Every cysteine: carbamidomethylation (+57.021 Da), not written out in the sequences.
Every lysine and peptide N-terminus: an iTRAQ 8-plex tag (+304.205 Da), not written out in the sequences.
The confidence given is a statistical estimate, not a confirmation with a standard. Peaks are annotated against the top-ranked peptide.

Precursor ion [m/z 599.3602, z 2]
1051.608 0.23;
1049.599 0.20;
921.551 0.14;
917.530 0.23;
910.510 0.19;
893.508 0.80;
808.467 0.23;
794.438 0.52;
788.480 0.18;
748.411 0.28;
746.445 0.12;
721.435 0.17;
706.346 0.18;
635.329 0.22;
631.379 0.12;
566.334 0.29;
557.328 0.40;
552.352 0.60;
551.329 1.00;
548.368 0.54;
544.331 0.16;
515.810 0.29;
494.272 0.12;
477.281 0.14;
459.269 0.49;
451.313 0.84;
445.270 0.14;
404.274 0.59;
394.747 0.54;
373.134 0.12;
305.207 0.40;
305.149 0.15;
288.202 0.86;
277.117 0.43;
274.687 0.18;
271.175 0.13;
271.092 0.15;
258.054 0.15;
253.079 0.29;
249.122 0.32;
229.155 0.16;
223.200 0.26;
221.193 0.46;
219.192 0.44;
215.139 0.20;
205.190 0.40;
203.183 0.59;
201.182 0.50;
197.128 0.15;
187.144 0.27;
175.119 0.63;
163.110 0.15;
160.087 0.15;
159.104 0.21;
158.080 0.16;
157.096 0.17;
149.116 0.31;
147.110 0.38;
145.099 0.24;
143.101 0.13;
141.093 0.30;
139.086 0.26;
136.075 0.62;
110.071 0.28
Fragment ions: 175.119 (y1); 288.202 (y2); 631.379 (y5); 794.438 (y6); 404.274 (b1); 910.510 (b5); 271.175 (y2-NH3); 136.075 (imm Y)
Top candidate: VYTIELR 0.85 or VYTLELR 0.05
I/L variants: identical fragment masses.
Mods: only the fixed ones
Chemical formula: C48[13C]7H92N13[15N]O15
Monoisotopic mass: 1196.7072 Da
Observed mass: 1196.706 Da
Stretches of unproven order: T3-E5

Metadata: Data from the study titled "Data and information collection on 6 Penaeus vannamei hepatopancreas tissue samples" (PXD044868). The sample derives from Penaeus vannamei. Experimental condition: material: hepatopancreas; treatment: white spot syndrome virus infection; time: 12 h post infection. The peptides result from digestion with trypsin. Data were collected on Q Exactive HF.